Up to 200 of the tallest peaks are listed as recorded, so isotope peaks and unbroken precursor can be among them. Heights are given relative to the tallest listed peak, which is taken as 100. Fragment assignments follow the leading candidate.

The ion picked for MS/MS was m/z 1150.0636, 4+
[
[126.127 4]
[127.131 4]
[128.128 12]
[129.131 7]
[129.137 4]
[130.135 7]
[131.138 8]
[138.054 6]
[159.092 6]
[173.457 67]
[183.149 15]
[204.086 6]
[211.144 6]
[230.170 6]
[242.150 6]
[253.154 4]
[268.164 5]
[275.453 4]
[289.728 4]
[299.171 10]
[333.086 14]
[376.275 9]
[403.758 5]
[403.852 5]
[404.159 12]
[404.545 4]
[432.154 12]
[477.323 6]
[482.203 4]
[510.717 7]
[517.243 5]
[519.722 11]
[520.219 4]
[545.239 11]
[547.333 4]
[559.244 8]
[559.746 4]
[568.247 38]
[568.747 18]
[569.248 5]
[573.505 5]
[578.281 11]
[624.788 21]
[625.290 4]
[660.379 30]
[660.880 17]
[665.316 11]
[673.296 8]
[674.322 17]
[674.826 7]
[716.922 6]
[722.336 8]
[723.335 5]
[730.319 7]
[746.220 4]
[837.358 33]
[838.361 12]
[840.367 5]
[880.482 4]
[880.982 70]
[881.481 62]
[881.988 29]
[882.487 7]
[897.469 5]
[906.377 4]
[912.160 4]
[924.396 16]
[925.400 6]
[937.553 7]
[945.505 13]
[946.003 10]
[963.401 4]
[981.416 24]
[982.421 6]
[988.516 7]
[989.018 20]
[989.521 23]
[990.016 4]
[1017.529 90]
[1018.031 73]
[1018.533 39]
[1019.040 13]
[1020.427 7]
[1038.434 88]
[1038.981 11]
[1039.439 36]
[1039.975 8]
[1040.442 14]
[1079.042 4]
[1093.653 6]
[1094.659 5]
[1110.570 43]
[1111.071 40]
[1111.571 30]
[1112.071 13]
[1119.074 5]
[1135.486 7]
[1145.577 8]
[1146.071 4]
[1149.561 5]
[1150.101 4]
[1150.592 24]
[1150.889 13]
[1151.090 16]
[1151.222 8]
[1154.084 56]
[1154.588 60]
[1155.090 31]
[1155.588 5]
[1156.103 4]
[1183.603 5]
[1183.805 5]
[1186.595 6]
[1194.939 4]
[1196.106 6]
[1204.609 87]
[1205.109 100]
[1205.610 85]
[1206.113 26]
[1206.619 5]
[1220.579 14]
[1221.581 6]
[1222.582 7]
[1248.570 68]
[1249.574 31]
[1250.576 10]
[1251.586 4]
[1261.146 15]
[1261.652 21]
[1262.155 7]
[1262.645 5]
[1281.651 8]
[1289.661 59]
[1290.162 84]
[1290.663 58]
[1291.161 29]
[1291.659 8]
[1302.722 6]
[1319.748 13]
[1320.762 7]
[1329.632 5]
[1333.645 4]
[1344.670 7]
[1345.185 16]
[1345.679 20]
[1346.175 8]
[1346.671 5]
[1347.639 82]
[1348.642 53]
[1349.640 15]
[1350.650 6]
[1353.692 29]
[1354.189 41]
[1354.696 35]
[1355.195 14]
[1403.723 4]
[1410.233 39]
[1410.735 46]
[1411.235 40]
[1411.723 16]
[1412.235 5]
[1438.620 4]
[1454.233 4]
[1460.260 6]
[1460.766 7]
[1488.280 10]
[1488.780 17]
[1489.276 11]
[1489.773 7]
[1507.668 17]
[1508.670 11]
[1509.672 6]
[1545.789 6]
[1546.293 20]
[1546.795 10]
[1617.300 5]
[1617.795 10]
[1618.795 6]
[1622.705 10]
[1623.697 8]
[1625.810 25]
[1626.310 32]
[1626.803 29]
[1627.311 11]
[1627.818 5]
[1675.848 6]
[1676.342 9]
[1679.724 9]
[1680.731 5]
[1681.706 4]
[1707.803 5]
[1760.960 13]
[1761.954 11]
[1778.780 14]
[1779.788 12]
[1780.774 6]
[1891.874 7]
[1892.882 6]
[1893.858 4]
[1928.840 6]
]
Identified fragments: 1205.109 y19++ M+1, 1017.529 y16++, 1038.434 b9, 1204.609 y19++, 1205.610 y19++ M+2, 1290.162 y21++ M+1, 1347.639 b12, 1018.031 y16++ M+1, 880.982 y13++, 1248.570 b11, 881.481 y13++ M+1, 1154.588 y18++ M+1, 1289.661 y21++, 1290.663 y21++ M+2, 1154.084 y18++, 1348.642 b12 M+1, 1410.735 y23++ M+1, 1110.570 y17++, 1354.189 y22++ M+1, 1111.071 y17++ M+1, 1411.235 y23++ M+2, 1018.533 y16++ M+2, 1410.233 y23++, 1039.439 b9 M+1, 1354.696 y22++ M+2, 837.358 b6, 1626.310 y27++ M+1, 1155.090 y18++ M+2, 1249.574 b11 M+1, 1111.571 y17++ M+2, 660.379 y9++, 1291.161 y21++ M+3, 1353.692 y22++, 1626.803 y27++ M+2, 881.988 y13++ M+2, 1206.113 y19++ M+3, 1625.810 y27++, 981.416 b8, 989.521 y15++ M+1, 1261.652 y20++ M+1, 1345.679 y22-NH3++ M+1, 1546.293 y26++ M+1, 989.018 y15++, 1507.668 b13, 660.880 y9++ M+1, 1488.780 y25++ M+1, 924.396 b7, 1345.185 y22-NH3++, 1349.640 b12 M+2, 183.149 int(PL-CO), 1261.146 y20++, 333.086 int(C(+57.02)N(+0.98)G), 1778.780 b16, 1355.195 y22++ M+3, 1040.442 b9 M+2, 1220.579 a11, 945.505 y14++, 1019.040 y16++ M+3, 1760.960 y13, 1112.071 y17++ M+3, 1319.748 y9, 432.154 int(VC(+57.02)N(+0.98)G), 838.361 b6 M+1, 128.128 reporter ion, 1779.788 b16 M+1, 665.316 b4, 578.281 b3, 1508.670 b13 M+1, 1761.954 y13 M+1, 1489.276 y25++ M+2, 1627.311 y27++ M+3, 1617.795 y27-NH3++ M+1, 1250.576 b11 M+2, 1622.705 b14, 299.171 int(LQG), 946.003 y14++ M+1, 1546.795 y26++ M+2, 1488.280 y25++, 376.275 y1, 1679.724 b15, 1346.175 y22-NH3++ M+2, 722.336 b5, 1623.697 b14 M+1, 131.138 reporter ion, 1222.582 a11 M+2, 937.553 y6, 130.135 reporter ion, 1262.155 y20++ M+2, 129.131 reporter ion, 1320.762 y9 M+1, 882.487 y13++ M+3, 1489.773 y25++ M+3, 1020.427 b9-H2O, 1135.486 b10, 1891.874 b17, 925.400 b7 M+1, 1350.650 b12 M+3, 982.421 b8 M+1, 211.144 int(PL), 159.092 imm(W), 1093.653 y7, 477.323 y2, 716.922 y10++, 1196.106 y19-NH3++, 1509.672 b13 M+2, 1545.789 y26++, 230.170 tag ion, 1221.581 a11 M+1, 1892.882 b17 M+1, 242.150 int(LQ), 1302.722 y9-NH3, 1155.588 y18++ M+3, 1329.632 b12-H2O, 1680.731 b15 M+1, 1346.671 y22-NH3++ M+3, 1094.659 y7 M+1, 723.335 b5 M+1, 1617.300 y27-NH3++, 268.164 int(GPL), 1251.586 b11 M+3, 127.131 reporter ion, 990.016 y15++ M+2, 129.137 reporter ion, 906.377 b7-H2O, 963.401 b8-H2O, 547.333 y7++, 126.127 reporter ion
Top hit: (+229.16)-STC(+57.02)SGDSGGPLVC(+57.02)N(+0.98)GVLQGITSWGSEPC(+57.02)ALPERPSLYTK(+229.16) (prob. 98%)
PTMs: a TMT 6/10/11-plex tag on the N-terminus, carbamidomethylation on C3, carbamidomethylation on C13, deamidation on N14, carbamidomethylation on C28 and a TMT 6/10/11-plex tag on K39
Formula: C191[13C]8H316N50[15N]2O66S3
Calculated monoisotopic mass: 4596.2340 Da
Intensity explained: 82%
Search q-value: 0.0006
Protein match: Prostate-specific antigen (KLK3, P07288)
Protein positions: 207-245
Species: Homo sapiens
Precursor neutral mass: 4596.225 Da
Order taken from the database: S1-C3, P27-A29, P31-E32, P34-Y37

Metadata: Sample origin: Homo sapiens. Sample details: material: sperm from semen; clinical group: normal. Protein cleavage by trypsin. MS instrument: Orbitrap Fusion | fragmentation: HCD.